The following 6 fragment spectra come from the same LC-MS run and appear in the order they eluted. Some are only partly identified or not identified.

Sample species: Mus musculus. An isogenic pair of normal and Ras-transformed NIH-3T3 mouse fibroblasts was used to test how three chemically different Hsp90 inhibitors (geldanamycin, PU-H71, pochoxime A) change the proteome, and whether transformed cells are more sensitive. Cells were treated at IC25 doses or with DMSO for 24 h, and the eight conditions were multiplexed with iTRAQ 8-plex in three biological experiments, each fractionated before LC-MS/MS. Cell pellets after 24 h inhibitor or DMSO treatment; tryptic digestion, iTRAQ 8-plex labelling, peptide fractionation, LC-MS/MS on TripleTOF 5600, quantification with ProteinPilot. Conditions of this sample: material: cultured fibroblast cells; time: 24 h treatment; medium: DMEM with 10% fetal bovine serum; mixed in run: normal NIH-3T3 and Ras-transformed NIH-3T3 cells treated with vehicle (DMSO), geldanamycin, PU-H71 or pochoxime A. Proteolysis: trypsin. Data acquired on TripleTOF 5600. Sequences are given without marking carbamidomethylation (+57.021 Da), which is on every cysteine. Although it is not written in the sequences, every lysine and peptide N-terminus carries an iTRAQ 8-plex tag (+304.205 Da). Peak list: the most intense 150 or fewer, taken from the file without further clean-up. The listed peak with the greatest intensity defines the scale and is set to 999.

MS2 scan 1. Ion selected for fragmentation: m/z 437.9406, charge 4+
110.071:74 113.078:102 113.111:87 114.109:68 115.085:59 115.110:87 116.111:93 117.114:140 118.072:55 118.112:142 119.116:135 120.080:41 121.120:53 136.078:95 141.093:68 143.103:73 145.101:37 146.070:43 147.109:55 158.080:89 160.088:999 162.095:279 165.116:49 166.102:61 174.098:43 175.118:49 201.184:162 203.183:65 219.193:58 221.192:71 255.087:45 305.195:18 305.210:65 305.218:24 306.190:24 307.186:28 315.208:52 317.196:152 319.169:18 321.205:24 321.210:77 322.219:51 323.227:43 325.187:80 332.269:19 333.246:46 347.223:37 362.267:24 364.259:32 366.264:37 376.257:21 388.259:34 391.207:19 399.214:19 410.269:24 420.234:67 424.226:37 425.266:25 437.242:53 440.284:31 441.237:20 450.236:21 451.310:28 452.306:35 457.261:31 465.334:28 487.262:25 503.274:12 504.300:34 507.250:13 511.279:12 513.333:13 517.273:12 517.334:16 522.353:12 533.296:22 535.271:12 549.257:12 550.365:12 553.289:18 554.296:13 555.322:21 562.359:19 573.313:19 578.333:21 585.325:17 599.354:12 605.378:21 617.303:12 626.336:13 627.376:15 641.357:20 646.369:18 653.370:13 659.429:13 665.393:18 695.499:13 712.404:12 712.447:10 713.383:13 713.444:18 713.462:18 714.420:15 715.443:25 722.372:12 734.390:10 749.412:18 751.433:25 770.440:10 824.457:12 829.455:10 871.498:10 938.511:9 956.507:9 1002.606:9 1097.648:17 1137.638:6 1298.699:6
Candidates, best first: no reliable match

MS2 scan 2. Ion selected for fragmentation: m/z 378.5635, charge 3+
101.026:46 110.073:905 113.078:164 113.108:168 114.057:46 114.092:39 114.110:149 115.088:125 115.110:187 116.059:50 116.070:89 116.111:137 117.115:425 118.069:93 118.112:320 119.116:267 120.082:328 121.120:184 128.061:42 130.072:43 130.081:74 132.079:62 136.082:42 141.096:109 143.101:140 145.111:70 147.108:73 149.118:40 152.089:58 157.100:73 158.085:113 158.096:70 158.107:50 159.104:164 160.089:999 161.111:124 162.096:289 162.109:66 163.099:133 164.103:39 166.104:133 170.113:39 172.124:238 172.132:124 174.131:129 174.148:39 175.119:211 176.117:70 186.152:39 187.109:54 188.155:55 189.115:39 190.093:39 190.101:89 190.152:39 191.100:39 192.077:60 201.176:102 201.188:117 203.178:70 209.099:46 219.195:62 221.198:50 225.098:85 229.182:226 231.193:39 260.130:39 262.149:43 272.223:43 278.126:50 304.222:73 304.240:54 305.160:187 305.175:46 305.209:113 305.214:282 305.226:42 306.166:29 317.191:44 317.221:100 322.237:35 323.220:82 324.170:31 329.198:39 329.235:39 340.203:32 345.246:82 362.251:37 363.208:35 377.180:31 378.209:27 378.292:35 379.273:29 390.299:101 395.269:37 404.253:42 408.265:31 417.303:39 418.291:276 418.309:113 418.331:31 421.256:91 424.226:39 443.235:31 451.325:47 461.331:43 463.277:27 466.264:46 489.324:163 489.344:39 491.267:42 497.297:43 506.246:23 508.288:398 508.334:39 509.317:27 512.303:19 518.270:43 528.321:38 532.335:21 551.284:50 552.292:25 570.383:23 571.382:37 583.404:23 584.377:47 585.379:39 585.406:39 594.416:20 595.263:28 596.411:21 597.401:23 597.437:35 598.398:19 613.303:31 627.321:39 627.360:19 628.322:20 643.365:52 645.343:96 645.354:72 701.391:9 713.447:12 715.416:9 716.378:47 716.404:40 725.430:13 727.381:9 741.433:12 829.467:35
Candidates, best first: {"IAHSVFR": "65%", "something else": "35%"}
Fragment ions:
- 175.12: y1
- 421.26: y3
- 508.29: y4
- 645.34: y5
- 716.38: y6
- 418.29: b1
- 489.32: b2
- 305.16: y2-NH3
- 491.27: y4-NH3
- 627.32: y5-H2O
- 390.30: a1
- 461.33: a2
- 110.07: immonium H
- 305.21: tag ion
- 113.11: reporter ion
- 114.11: reporter ion
- 115.11: reporter ion
- 116.11: reporter ion
- 117.12: reporter ion
- 118.11: reporter ion
- 119.12: reporter ion
- 121.12: reporter ion
- 628.32: y5-H2O isotope

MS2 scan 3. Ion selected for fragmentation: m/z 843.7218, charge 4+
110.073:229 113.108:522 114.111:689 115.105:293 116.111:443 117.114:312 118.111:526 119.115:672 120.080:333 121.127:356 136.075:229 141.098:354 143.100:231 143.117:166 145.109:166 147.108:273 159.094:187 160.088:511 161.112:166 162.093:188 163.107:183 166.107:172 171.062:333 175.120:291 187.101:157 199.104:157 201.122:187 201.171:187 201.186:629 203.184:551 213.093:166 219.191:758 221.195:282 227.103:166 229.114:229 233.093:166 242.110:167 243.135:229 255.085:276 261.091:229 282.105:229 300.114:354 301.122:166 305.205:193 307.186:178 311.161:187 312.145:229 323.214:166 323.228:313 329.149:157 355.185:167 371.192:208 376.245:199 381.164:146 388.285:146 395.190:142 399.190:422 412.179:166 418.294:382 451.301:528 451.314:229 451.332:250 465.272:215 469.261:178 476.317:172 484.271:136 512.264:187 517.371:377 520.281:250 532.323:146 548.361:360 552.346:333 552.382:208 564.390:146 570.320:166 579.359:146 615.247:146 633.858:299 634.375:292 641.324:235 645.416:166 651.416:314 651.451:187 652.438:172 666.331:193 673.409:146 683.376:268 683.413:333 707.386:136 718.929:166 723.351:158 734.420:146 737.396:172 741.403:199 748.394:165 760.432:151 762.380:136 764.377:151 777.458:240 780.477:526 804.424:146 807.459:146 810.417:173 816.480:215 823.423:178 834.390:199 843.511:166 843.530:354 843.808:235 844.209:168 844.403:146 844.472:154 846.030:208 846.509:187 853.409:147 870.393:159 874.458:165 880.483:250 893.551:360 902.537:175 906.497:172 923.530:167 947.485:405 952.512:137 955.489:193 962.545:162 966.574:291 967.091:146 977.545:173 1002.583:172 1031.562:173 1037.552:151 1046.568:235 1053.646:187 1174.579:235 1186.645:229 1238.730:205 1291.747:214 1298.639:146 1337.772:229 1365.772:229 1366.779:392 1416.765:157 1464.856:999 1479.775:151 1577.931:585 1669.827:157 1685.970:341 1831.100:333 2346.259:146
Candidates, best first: no reliable match

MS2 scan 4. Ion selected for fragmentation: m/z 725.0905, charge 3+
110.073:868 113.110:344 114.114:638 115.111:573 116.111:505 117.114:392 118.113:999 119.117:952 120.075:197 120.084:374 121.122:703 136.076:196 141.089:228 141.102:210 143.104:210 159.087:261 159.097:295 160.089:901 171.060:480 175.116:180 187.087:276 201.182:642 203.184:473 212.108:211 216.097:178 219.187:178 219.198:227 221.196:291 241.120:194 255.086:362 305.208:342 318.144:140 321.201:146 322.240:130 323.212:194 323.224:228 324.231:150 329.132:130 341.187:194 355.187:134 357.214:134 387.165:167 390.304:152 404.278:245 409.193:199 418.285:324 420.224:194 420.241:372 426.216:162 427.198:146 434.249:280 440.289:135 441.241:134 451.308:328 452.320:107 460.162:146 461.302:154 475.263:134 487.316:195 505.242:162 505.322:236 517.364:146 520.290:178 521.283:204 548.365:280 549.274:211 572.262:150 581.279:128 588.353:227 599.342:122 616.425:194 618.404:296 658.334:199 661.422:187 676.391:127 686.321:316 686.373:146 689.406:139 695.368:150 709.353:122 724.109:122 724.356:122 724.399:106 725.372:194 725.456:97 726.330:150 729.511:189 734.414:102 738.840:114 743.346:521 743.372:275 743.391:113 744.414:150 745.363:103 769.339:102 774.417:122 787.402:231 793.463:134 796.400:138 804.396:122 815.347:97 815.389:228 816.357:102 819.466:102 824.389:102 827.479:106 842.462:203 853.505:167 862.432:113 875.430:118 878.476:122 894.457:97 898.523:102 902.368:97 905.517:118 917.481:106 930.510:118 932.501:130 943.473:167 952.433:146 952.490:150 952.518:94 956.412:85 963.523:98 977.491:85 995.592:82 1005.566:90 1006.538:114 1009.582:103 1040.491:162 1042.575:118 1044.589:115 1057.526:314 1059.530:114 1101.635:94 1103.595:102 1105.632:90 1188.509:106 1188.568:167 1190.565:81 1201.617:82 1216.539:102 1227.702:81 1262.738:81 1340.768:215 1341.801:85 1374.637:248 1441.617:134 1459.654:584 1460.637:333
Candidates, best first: none found

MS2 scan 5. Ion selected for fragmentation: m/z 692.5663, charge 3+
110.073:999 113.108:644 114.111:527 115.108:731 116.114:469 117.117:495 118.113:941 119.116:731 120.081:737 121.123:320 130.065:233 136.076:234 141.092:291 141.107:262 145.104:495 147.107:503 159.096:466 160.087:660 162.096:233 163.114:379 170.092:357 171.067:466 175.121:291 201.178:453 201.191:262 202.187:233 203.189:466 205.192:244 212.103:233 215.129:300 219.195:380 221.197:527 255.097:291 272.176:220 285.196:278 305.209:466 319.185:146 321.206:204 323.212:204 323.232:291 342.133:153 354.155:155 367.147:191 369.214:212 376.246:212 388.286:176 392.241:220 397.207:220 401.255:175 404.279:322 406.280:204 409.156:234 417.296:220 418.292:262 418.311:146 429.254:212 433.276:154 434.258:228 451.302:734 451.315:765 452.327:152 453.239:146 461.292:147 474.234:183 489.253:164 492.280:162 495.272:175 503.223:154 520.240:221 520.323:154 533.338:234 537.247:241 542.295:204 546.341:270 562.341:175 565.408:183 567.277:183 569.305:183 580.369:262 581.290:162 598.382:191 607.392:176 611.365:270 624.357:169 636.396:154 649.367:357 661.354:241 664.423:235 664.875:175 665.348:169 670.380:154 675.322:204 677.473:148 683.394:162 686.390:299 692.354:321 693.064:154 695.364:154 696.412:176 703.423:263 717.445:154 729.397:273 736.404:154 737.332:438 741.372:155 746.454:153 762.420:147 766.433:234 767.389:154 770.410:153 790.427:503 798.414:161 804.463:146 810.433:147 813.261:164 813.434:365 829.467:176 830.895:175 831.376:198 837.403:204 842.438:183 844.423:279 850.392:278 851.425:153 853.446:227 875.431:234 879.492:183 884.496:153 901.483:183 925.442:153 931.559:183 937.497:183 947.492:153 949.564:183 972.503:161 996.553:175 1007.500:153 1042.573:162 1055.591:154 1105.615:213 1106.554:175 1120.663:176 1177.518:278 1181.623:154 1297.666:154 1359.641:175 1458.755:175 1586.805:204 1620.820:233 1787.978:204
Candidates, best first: unknown

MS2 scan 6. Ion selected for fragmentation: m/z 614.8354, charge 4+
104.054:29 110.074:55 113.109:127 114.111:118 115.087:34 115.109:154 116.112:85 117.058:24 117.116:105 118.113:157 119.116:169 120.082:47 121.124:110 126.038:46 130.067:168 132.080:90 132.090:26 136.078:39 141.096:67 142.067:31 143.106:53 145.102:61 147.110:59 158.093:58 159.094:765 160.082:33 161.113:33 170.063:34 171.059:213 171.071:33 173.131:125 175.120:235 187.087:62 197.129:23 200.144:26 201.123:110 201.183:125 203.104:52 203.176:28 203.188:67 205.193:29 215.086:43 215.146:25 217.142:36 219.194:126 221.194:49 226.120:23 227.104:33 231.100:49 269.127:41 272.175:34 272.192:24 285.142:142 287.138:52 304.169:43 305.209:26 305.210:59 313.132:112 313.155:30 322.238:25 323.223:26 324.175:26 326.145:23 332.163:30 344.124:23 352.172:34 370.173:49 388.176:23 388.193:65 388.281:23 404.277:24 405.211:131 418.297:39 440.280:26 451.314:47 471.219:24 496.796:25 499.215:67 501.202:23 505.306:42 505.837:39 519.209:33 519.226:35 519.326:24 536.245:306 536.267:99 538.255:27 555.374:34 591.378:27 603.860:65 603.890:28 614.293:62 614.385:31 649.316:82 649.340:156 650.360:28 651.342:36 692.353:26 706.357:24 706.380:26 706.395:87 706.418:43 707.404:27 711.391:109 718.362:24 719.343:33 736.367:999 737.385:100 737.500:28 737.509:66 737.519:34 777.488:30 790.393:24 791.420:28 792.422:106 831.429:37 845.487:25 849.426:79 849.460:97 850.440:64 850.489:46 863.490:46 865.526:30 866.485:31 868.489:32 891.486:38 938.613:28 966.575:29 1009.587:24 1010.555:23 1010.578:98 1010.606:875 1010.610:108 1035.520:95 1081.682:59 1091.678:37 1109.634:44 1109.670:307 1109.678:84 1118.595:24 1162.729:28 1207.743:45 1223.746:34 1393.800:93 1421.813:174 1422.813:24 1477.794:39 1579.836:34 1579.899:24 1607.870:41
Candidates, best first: no confident match